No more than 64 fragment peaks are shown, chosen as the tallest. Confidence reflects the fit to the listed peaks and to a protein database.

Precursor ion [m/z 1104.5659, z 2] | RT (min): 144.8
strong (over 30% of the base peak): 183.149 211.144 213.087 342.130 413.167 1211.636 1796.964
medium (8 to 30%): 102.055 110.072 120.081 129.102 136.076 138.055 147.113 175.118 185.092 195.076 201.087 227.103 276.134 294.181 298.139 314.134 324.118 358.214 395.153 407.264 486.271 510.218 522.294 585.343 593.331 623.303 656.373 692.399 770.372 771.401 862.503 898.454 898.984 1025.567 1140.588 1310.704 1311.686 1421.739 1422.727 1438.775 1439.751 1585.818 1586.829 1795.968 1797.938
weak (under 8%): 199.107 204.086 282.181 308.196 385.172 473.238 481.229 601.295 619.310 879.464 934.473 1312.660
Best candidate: DPEAPIFQVADYGIVADLFK, 0.99
Theoretical neutral mass: 2207.1150 Da
Mass error: +1.0 ppm
Share of listed intensity explained: 84%
Bond coverage: 17 of 19
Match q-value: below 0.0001
Source protein: Electron transfer flavoprotein subunit alpha, mitochondrial (Etfa, Q99LC5)
Taxon: Mus musculus
Ion assignments: immonium E at 102.055, immonium F at 120.081, y1-H2O at 129.102, immonium Y at 136.076, y1 at 147.113, int. PI-CO at 183.149, a2 at 185.092, b2-H2O at 195.076, int. PE-CO at 199.107, int. EA at 201.087, int. PI at 211.144, b2 at 213.087, int. PE at 227.103, int. FQ at 276.134, int. API at 282.181, y2 at 294.181, int. PEA at 298.139, a3 at 314.134, b3-H2O at 324.118, b3 at 342.130, int. PIF at 358.214, a4 at 385.172, b4-H2O at 395.153, y3 at 407.264, b4 at 413.167, int. PIFQ at 486.271, b5 at 510.218, y4 at 522.294, int. PIFQV at 585.343, y5 at 593.331, b6 at 623.303, int. PIFQVA at 656.373, y6 at 692.399, b7 at 770.372, y8 at 862.503, y9 at 1025.567, y10 at 1140.588, y11 at 1211.636, y12 at 1310.704, y13-NH3 at 1421.739, y13 at 1438.775, y14 at 1585.818, y14+i at 1586.829, y16 at 1795.968, y16+i at 1796.964

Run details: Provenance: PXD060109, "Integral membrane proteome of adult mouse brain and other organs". Source species: Mus musculus. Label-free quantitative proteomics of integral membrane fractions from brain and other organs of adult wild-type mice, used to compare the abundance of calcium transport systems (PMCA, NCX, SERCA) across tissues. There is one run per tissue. The peptides come from proteins digested with trypsin.